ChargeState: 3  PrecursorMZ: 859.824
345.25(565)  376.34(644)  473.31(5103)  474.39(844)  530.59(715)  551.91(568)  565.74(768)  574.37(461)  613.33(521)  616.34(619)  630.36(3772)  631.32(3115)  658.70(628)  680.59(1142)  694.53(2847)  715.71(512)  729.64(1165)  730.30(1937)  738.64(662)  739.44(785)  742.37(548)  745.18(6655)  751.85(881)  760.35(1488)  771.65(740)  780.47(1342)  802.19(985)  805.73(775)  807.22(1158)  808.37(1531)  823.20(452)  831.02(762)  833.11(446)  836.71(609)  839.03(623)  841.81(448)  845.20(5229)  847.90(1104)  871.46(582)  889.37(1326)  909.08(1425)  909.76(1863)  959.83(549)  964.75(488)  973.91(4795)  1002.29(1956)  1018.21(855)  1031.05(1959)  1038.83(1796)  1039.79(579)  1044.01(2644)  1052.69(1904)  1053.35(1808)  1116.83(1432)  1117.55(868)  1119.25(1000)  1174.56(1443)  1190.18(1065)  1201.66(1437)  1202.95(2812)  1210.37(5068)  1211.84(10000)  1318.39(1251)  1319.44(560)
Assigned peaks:
y1 376.34
y2 473.31
y3 574.37
y5 760.35
y6 889.37
y11 1318.39
y15^2+ 1117.55
y15^3+ 745.18
b1 345.25
b3^2+ 530.59
b4^2+ 565.74
b5^2+ 630.36
b7^2+ 694.53
b8^2+ 730.30
b9^2+ 780.47
b10^2+ 845.20
b11^2+ 909.76
b12^2+ 973.91
b14^2+ 1053.35
y4-H2O 613.33
y5-H2O 742.37
y6-H2O 871.46
b14-H2O^2+ 1044.01
y2 iso1 474.39
y11 iso1 1319.44
Best candidate: [+229.1629]-DK[+229.1629]K[+229.1629]AEGAATEEEGTPK[+229.1629]
Match confidence: 0.99
Close rivals: nothing close
Mods: a TMT 6/10/11-plex tag on the N-terminus, a TMT 6/10/11-plex tag on K2, a TMT 6/10/11-plex tag on K3 and a TMT 6/10/11-plex tag on K16
Explained intensity: 47%
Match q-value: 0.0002
Species: Homo sapiens

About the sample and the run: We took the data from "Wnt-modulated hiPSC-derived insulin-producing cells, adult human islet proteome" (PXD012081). This sample is of Homo sapiens origin. Sample details: run type: fraction series; material: hiPSC-derived pancreatic endocrine cells and adult pancreatic islets (mixed in TMT pool); extract: basic pH reversed-phase peptide fraction. Digestion protease: trypsin. Instrument: Orbitrap Fusion (fragmentation by CID). Fragment masses are of low resolution, good to about 0.5 m/z.